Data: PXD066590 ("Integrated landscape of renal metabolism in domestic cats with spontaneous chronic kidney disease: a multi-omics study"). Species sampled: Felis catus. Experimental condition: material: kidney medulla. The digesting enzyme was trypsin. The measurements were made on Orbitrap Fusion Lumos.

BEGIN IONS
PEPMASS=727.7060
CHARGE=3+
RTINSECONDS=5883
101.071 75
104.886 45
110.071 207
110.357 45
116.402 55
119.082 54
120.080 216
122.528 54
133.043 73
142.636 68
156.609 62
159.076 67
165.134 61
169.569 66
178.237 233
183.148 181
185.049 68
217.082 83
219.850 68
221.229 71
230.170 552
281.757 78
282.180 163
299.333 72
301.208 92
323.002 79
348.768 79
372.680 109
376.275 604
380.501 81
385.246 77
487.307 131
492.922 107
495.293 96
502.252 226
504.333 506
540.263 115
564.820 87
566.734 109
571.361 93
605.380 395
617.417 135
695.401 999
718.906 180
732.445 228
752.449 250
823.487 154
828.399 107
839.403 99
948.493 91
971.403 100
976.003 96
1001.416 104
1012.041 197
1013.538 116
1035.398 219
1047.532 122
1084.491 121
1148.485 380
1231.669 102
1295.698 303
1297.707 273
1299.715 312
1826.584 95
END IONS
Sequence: FSC[Carbamidomethyl]M[Oxidation]VGHEALPLAFTQK[TMT6plex], fairly confident
PTMs: carbamidomethylation on C3, oxidation on M4 and a TMT 6/10/11-plex tag on K17
Molecular formula: C95[13C]4H154N23[15N]O27S2
Matched intensity: 40%
Bond coverage: 7 of 16
Neutral mass: 2180.096 Da
Order not shown by the fragments: F1-A9, P11-L12
Labelled peaks:
101.071,Imm-Q
110.071,Imm-H
120.080,Imm-F
133.043,Imm-C(cam)
230.170,tag ion
282.180,ALP internal
376.275,y1
487.307,y2-NH3
504.333,y2
605.380,y3
752.449,y4
823.487,y5
971.403,b9-CH4SO
1035.398,b9
1084.491,b10-CH4SO
1148.485,b10